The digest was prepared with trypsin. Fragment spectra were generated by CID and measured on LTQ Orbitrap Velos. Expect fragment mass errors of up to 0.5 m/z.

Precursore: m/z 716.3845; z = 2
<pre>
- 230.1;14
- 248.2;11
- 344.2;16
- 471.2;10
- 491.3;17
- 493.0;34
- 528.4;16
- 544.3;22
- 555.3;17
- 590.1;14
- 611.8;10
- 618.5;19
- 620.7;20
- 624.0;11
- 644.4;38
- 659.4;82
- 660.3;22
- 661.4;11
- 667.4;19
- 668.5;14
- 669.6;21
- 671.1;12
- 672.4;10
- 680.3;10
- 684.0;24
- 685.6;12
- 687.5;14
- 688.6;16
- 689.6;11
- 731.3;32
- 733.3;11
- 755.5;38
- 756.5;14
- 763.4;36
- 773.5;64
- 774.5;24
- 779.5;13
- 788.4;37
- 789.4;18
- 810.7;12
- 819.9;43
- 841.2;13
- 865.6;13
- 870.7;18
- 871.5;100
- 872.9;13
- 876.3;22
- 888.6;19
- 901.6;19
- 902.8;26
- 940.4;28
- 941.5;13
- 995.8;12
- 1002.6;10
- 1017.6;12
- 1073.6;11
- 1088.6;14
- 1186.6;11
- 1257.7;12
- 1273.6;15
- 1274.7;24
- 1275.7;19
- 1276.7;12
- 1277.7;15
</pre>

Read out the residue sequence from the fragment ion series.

In neutral form, the 2+ precursor at m/z 716.3845 has a mass of 1430.754 Da.

For the y series, read from the C-terminus and start from water plus a proton (19.018):
y(n) 644.4: +625.4 = a gap of unknown composition
y(n) 773.5: +129.1 = E
y(n) 888.6: +115.1 = D
y(n) 1017.6: +129.0 = E
y(n) 1088.6: +71.0 = A
Last y ion to whole peptide (MH+): 343.2 = N with the terminal +229.16

In the b series, reading runs from the N-terminus and begins at a proton (1.007):
b1 344.2: +343.2 = N with the terminal +229.16
b3 544.3: +200.1 = a gap that fits A + E, or L/I + S, or T + V (order open)
b4 659.4: +115.1 = D
b5 788.4: +129.0 = E
b7 1002.6: +214.2 = a gap that fits D + V, or L/I + T (order open)
b8 1073.6: +71.0 = A
b9 1186.6: +113.0 = L/I
b10 1257.7: +71.1 = A
Subtracting water and the last b ion from MH+: 156.1 = R

Putting the steps together: (tmt)-NAEDE[214.2]ALAR. This is not a full sequence. L is written for L/I.

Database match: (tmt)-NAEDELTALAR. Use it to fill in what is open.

214.2 = LT (calculated 214.132)
Whole peptide: calculated 1430.757 Da, measured 1430.754.

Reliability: 99%
Annotation:
- y8-NH3, 871.5
- b4, 659.4
- y7, 773.5
- y6, 644.4
- b5, 788.4
- y7 isotope, 774.5
- b4 isotope, 660.3
- b3, 544.3
- y8, 888.6
- b5 isotope, 789.4
- b1, 344.2
- y10, 1088.6
- b10, 1257.7
- y9, 1017.6
- b9, 1186.6
- b8, 1073.6
- b7, 1002.6